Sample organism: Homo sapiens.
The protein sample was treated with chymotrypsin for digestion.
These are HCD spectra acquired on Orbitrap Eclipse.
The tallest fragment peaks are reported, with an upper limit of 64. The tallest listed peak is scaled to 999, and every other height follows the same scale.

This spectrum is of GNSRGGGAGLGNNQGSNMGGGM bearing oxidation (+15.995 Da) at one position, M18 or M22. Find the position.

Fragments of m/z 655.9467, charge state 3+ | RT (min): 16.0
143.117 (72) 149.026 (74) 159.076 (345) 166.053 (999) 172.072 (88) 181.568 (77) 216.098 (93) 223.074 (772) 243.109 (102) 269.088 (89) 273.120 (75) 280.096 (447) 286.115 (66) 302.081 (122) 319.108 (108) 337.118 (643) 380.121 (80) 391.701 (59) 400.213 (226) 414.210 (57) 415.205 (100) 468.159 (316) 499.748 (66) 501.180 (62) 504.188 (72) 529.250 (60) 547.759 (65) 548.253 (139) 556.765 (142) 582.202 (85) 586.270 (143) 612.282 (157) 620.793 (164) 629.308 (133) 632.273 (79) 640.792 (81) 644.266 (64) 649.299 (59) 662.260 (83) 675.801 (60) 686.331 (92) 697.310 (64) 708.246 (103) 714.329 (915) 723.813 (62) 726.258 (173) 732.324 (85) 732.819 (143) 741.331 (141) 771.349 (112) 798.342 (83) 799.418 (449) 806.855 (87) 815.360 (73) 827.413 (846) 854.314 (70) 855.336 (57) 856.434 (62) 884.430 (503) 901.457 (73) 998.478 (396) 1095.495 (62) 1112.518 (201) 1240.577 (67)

The evidence from y1 at 166.053, y2 at 223.074 and y4 at 337.118 fits M22 and not M18. M22 bears the modification, and the peptide is GNSRGGGAGLGNNQGSNMGGGM(ox).

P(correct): 0.99
Peak assignments:
  166.05 y1
  714.33 b9
  827.41 b10
  223.07 y2
  337.12 y4
  884.43 b11
  799.42 a10
  280.10 y3
  998.48 b12
  159.08 y2-CH4SO
  468.16 y5
  1112.52 b13
  726.26 y8
  620.79 b14(2+)
  612.28 b14-NH3(2+)
  586.27 b7
  556.77 b13(2+)
  741.33 b17-NH3(2+)
  548.25 b13-NH3(2+)
  319.11 y4-H2O
  708.25 y8-H2O
  243.11 int NQ
  415.21 b4
  216.10 y3-CH4SO
  686.33 a9
  172.07 b2
  806.86 b18-NH3(2+)
  582.20 y6
  662.26 y8-CH4SO
  640.79 b15-NH3(2+)
  273.12 y4-CH4SO
  815.36 b18(2+)
  854.31 y9
  1240.58 b14
  286.12 int GNN
  499.75 b12(2+)
  547.76 b13-H2O(2+)
  1095.50 b13-NH3
  856.43 a11
  529.25 b6
  649.30 b15(2+)
  414.21 b10(2+)